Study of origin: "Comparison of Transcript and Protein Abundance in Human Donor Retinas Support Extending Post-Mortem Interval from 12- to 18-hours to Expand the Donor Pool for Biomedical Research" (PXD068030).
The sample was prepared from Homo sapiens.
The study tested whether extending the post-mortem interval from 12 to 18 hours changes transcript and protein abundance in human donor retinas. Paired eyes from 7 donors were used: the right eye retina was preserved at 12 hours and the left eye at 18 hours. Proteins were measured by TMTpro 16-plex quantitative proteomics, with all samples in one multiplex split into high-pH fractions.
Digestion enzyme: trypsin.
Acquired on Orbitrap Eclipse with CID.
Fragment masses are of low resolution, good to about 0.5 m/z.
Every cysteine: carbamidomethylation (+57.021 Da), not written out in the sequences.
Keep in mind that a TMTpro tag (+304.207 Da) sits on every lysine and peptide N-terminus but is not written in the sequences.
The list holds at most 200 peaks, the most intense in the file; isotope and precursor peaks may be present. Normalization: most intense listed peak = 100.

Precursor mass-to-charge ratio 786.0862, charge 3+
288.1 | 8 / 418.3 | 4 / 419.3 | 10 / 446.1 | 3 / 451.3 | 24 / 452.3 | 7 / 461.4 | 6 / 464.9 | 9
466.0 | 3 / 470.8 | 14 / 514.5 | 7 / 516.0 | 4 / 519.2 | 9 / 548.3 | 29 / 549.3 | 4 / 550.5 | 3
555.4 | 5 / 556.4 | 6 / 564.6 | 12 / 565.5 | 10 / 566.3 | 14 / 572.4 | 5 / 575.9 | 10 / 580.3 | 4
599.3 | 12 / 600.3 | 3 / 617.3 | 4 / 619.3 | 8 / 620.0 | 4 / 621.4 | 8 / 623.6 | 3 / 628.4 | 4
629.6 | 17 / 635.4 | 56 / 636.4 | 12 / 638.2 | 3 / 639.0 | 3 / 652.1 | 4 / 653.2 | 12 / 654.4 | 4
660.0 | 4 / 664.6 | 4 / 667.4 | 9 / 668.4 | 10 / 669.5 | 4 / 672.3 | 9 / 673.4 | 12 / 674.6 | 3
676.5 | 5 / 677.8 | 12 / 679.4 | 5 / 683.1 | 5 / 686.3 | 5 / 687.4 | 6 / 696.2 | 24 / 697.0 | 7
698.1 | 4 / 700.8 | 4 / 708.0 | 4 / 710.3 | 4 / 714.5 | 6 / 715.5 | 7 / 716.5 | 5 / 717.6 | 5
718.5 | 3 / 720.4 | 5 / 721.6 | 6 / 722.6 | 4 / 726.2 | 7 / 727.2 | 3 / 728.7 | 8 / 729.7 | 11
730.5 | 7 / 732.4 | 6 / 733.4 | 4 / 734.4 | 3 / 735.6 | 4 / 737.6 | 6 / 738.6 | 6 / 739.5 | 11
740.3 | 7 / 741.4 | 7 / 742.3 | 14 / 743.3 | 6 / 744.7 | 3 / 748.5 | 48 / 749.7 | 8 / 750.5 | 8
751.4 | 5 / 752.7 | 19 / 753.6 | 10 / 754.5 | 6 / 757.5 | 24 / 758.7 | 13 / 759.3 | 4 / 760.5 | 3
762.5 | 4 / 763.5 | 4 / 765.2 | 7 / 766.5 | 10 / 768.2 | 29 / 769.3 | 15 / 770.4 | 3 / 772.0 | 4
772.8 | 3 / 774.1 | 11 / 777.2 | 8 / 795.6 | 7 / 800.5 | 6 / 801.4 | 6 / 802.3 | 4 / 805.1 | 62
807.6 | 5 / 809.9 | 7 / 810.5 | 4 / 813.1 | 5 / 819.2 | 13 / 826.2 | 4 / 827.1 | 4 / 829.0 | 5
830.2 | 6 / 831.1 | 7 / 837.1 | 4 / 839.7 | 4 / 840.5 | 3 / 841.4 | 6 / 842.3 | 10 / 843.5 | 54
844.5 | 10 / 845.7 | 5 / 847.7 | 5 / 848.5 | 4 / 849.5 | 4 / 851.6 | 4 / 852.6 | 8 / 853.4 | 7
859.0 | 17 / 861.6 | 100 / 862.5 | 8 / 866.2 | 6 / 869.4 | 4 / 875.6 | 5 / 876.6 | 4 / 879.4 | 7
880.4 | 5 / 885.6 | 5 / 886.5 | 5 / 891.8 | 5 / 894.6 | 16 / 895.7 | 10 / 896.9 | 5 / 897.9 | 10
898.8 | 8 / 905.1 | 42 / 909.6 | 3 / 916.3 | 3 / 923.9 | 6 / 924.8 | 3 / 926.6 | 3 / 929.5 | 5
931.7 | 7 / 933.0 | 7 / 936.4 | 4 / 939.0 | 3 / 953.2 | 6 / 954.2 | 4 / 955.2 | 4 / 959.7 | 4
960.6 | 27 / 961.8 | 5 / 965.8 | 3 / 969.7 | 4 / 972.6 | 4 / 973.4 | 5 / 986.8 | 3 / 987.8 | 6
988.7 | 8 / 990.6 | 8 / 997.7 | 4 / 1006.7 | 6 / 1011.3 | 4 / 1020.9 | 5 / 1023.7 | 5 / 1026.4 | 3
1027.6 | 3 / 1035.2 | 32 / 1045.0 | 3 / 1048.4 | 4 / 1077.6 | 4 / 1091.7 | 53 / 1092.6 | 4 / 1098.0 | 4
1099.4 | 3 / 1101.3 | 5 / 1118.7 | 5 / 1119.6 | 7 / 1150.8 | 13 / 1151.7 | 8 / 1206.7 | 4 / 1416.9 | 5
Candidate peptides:
1) IYDFPPLSEELISEMIR (confidence 99%)
PTMs: only the fixed ones | Elemental formula: C102[13C]7H171N21[15N]2O32S | Backbone bonds with an ion: 12 of 16 | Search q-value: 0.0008 | From protein: Protein unc-119 homolog A (UNC119, Q13432) | Species: Homo sapiens | Neutral mass: 2355.237 Da | Specificity: one end was not made by the enzyme
Peak identities:
418.3 b(1)
419.3 y(3)
548.3 y(4)
549.3 y(4) M+1
635.4 y(5)
636.4 y(5) M+1
668.4 a(3)
739.5 b(10)-H2O(2+)
748.5 y(6)
757.5 y(13)(2+)
805.1 b(11)(2+)
843.5 b(4)
861.6 y(7) or b(12)(2+)
905.1 b(13)(2+)
960.6 b(14)-H2O(2+)
990.6 y(8)
1035.2 b(15)(2+)
1091.7 b(16)(2+)
1119.6 y(9)
1150.8 b(7)
1151.7 b(7) M+1
1206.7 y(10)
1416.9 y(12)